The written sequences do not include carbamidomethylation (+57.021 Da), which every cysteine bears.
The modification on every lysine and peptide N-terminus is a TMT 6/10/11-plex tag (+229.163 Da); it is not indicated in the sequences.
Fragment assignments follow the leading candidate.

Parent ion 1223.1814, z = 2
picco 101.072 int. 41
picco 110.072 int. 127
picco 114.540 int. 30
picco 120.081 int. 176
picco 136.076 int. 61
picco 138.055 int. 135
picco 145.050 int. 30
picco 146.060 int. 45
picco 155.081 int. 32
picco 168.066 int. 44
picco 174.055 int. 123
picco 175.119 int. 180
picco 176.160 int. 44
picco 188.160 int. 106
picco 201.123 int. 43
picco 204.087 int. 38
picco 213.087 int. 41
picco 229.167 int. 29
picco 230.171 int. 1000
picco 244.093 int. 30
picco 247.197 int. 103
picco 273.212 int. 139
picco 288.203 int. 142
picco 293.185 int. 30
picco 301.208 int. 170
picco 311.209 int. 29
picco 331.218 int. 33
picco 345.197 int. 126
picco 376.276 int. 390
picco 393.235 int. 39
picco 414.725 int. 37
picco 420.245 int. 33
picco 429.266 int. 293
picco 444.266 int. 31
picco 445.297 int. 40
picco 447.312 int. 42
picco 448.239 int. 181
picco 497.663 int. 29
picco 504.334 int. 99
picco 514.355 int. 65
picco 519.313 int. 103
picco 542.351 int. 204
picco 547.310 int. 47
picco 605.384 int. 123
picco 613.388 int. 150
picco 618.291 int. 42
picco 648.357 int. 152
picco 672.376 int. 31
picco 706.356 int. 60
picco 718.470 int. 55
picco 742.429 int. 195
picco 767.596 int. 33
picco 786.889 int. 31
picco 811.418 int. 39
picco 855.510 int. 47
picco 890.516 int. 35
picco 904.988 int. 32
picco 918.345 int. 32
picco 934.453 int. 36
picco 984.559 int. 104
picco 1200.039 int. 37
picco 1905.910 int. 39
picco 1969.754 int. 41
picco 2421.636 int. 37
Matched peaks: imm(Q) at 101.072, whole tag at 230.171, a1 at 273.212, b1 at 301.208, y1 at 376.276, b2 at 429.266, y2 at 504.334, a3 at 514.355, b3 at 542.351, y3 at 605.384, b4 at 613.388, y4 at 718.470, b5 at 742.429, b6 at 855.510, y6 at 890.516, b7 at 984.559
Assignment: AQLAELELELSEGDITQK, 99%
Modified residues: only the fixed ones | Error: +2.7 ppm | Cleavages seen: 12 of 17 | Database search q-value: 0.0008

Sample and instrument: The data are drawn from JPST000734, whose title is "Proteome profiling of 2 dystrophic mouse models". Species of origin: Mus musculus. Digestion protease: trypsin. How were the spectra acquired? On Q Exactive, using HCD.